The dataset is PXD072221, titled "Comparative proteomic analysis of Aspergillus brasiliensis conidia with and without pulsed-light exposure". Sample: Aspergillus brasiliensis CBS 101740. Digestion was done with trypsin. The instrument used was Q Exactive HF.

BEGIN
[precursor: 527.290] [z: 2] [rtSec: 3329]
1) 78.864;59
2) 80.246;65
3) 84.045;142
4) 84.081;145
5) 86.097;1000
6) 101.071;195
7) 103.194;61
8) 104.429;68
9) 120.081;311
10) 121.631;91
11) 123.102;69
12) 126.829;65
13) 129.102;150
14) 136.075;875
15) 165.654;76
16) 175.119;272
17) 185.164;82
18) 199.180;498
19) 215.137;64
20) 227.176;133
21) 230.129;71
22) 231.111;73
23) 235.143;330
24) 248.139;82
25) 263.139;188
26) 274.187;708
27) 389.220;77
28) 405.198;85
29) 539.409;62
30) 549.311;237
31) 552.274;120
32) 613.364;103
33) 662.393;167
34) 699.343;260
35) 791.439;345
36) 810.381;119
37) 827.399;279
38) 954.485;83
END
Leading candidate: LLQFYDVR, confident
Modified residues: none | Protein match: Pyrimidine-specific carbamoyl phosphate synthase-aspartate carbamoyl transferase (ASPBRDRAFT_28713, A0A1L9UPP6) | Protein's organism: Aspergillus brasiliensis | Order not shown by the fragments: none
Ions assigned: 175.12 [y1], 274.19 [y2], 389.22 [y3], 552.27 [y4], 699.34 [y5], 827.40 [y6], 227.18 [b2], 810.38 [y6-NH3], 405.20 [y6-H2O++], 199.18 [a2], 84.05 [imm(Q-NH3)], 86.10 [imm(L/I)], 101.07 [imm(Q)], 120.08 [imm(F)], 136.08 [imm(Y)]